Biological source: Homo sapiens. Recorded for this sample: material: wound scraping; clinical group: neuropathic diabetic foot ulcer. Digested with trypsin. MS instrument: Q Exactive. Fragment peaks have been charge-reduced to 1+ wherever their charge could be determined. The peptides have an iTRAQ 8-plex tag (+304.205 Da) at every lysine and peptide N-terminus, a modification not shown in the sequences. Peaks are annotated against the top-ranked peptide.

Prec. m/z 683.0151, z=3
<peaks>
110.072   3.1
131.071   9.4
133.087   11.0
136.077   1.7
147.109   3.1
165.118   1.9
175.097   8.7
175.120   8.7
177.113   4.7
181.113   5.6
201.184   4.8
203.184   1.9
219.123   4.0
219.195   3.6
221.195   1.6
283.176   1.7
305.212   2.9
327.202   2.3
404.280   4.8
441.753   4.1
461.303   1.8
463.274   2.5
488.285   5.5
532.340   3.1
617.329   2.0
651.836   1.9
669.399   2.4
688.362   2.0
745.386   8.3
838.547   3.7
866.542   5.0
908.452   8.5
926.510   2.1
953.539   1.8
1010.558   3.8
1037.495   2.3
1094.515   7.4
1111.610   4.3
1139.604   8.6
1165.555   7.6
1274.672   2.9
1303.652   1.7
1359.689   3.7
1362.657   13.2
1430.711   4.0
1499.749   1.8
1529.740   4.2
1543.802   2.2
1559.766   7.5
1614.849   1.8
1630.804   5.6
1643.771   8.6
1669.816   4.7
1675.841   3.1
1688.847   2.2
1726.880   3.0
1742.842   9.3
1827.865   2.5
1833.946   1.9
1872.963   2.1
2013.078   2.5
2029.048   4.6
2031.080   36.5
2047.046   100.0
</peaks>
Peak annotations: no assignments
Best match: no peptide assigned